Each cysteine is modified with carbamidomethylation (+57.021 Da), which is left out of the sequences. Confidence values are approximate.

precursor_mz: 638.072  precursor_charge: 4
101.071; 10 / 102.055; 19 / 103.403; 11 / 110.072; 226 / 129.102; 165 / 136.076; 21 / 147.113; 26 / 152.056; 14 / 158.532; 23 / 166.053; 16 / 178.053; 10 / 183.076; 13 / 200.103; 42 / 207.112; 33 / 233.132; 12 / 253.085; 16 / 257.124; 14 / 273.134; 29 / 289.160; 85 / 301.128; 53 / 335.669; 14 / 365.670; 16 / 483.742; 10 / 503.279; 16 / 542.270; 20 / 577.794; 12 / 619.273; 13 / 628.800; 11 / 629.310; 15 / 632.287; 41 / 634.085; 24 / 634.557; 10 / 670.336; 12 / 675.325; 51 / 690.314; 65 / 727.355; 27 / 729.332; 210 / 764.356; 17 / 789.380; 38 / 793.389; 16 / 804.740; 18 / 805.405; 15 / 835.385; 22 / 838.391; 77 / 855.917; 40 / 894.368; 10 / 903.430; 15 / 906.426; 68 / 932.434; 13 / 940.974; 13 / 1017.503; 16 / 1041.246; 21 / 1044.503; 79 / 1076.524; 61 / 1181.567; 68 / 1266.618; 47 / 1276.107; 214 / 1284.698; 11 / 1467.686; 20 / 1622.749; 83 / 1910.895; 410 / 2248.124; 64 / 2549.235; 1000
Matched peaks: 110.072 is immonium H, 129.102 is y1-H2O, 838.391 is y7, 690.314 is y12-NH3²⁺, 301.128 is b2, 675.325 is y6, 789.380 is y14-H2O²⁺, 273.134 is a2, 727.355 is b7, 147.113 is y1, 136.076 is immonium Y, 1467.686 is y13, 542.270 is b5, 102.055 is immonium E, 804.740 is y22³⁺, 503.279 is y4, 335.669 is b6²⁺, 670.336 is b6, 101.071 is immonium Q, 483.742 is y8²⁺
Top hit: HYGALQGLNKAETAEKYGDEQVK, probability 99%
Mods: none
Monoisotopic mass: 2548.2558 Da
Explained intensity: 24%
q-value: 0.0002
Protein's organism: Escherichia coli
Order not shown by the fragments: G3-L5, L8-K10, A11-E15, G18-D19, E20-V22

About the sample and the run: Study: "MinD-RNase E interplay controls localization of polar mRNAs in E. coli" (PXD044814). Source organism: Escherichia coli. Sample conditions: strain: chi1488 (minicell-producing); material: minicells (cell poles); extract: anti-GFP pull-down of MS2-GFP-bound RNA, on-bead tryptic digest. Cleaved with trypsin. The experiment used Q Exactive Plus as its mass spectrometer. The software merged each recognised isotope cluster into one peak at charge 1.